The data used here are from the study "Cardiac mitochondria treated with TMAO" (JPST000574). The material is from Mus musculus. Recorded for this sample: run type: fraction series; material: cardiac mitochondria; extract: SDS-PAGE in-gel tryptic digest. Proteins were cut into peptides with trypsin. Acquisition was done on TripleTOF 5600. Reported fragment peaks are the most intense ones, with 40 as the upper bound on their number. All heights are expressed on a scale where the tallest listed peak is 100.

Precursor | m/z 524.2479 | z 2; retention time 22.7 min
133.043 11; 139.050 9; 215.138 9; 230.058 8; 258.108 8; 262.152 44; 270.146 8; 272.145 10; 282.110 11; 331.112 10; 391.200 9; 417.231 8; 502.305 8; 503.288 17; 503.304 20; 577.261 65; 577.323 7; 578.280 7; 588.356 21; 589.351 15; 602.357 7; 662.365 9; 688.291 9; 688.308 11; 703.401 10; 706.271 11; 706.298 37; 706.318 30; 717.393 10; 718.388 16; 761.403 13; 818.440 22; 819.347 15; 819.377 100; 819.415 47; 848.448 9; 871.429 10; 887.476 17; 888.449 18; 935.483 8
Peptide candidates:
  IDLEGEESR, 0.40
  IDELGEESR, 0.35
The order of two neighbouring residues is in doubt.
Assigned peaks, assuming the first:
262.152 → y2
391.200 → y3
577.261 → y5
688.291 → y6-H2O
706.298 → y6
819.377 → y7